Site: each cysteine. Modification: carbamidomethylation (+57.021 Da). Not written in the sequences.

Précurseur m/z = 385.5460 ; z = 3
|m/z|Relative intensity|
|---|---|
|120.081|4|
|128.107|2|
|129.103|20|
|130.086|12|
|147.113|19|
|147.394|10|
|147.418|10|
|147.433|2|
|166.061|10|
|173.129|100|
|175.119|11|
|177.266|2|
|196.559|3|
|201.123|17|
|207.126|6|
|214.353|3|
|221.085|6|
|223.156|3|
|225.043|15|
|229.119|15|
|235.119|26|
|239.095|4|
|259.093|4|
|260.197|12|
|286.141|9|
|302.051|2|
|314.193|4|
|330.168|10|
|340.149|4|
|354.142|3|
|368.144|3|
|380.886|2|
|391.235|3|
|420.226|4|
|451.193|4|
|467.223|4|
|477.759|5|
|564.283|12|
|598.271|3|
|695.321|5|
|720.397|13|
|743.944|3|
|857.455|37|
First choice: SLPHTDLMLK
Match confidence: secure
PTMs: none
Elemental formula: C51H87N13O15S
Calculated mass: 1153.6165 Da
Explained intensity: 70%
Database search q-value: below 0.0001
From protein: Uncharacterized protein LOC113494674 (LOC113494674, A0A7E5VKN5)
Residues: 192-201
Observed mass: 1153.616 Da
Residues whose order the peaks leave open: S1-L2, T5-L7
Ion assignments: 147.11 -> y1, 260.20 -> y2, 391.24 -> y3, 720.40 -> y6, 857.46 -> y7, 477.76 -> y8^2, 201.12 -> b2, 129.10 -> y1-18, 130.09 -> y1-17, 420.23 -> y7-18^2, 173.13 -> a2, 207.13 -> internal-PH-28, 229.12 -> internal-DL, 235.12 -> internal-PH, 330.17 -> internal-TDL, 354.14 -> internal-HTD, 451.19 -> internal-PHTD, 467.22 -> internal-HTDL, 695.32 -> internal-PHTDLM

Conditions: The study's record names Spodoptera frugiperda and Trichoplusia ni. Recorded for this sample: strain: High Five; material: cells; extract: tryptic peptides, high pH reversed-phase prefractionated; method: MaxQuant Andromeda peak list, HCD FTMS. The peptides result from digestion with trypsin. The peak lists were processed by MaxQuant, which moves fragments of known charge to their 1+ m/z.